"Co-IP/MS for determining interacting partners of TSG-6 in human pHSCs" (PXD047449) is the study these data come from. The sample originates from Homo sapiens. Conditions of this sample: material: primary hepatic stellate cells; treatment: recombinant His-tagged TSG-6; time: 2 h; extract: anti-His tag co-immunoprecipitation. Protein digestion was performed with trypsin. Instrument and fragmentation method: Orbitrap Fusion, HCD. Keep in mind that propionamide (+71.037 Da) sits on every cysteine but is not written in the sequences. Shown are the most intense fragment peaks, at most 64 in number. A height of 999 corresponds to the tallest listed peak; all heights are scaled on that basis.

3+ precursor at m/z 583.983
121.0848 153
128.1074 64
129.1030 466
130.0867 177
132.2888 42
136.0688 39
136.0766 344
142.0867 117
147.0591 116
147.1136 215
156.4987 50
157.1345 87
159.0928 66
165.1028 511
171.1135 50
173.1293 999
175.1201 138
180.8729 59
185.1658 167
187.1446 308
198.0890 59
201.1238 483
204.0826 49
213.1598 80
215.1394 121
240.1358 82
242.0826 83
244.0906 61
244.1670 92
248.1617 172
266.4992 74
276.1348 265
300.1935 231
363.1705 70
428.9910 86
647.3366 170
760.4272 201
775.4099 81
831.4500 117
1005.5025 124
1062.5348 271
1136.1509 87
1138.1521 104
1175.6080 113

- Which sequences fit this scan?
  FQSIVIGCALEDQKK
How sure: firm, 99%

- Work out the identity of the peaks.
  [(147.1136, "y1+ +K"), (647.3366, "y5+"), (760.4272, "y6+ +L"), (831.4500, "y7+ +A"), (1005.5025, "y8+ +C"), (1062.5348, "y9+ +G"), (1175.6080, "y10+ +I"), (276.1348, "b2+ +FQ"), (363.1705, "b3+ +S"), (129.1030, "y1-H2O+"), (130.0867, "y1-NH3+"), (300.1935, "int. SIV")]

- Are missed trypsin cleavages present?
  Number missed: 1, directly after K14.

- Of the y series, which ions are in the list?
  y1, y5, y6, y7, y8, y9 and y10.

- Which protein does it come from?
  BAG family molecular chaperone regulator 2 (BAG2, O95816), residues 155 to 169.

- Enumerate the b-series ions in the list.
  b2 and b3.